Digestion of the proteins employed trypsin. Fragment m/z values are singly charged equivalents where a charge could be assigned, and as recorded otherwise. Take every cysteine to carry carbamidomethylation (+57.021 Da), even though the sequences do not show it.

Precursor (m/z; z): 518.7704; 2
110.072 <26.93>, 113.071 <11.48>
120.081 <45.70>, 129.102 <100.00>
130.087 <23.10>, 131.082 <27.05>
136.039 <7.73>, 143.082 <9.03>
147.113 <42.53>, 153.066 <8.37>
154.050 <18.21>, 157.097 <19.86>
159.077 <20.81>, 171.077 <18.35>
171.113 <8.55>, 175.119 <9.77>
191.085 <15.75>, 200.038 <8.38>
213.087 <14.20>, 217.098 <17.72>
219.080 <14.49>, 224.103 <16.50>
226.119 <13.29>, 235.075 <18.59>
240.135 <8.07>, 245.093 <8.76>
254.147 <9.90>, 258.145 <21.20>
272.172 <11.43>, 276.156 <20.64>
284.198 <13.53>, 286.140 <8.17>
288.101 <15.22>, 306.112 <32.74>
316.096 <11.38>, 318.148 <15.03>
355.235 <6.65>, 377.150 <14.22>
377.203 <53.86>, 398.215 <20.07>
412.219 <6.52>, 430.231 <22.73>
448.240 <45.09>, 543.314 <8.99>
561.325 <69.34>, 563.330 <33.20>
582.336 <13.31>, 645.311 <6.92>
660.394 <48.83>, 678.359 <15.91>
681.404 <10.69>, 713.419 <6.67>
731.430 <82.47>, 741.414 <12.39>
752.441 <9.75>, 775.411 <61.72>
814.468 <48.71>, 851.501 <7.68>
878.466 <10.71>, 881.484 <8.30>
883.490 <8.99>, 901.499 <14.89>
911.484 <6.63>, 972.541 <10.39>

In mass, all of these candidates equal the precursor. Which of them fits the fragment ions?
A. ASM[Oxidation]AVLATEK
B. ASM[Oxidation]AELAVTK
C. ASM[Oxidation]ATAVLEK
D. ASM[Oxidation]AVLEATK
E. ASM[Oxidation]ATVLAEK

Final answer: A, ASM[Oxidation]AVLATEK. How many b and y ions match? 11 for A, 7 for B, 8 for C, 9 for D and 8 for E.

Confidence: secure
Peak annotations: 129.102 = y1-H2O, 130.087 = y1-NH3, 131.082 = a2, 147.113 = y1, 159.077 = b2, 171.113 = int(AV), 191.085 = int(M[Oxidation]A-CO), 219.080 = int(M[Oxidation]A), 235.075 = int(SM[Oxidation]), 258.145 = y2-H2O, 276.156 = y2, 284.198 = int(AVL), 288.101 = b3-H2O, 306.112 = b3, 318.148 = int(M[Oxidation]AV), 355.235 = int(AVLA), 377.150 = b4, 377.203 = y3, 412.219 = b5-CH4SO, 430.231 = y4-H2O, 448.240 = y4, 543.314 = y5-H2O, 561.325 = y5, 660.394 = y6, 713.419 = y7-H2O, 731.430 = y7, 814.468 = y8-CH4SO, 878.466 = y8, 901.499 = y9-CH4SO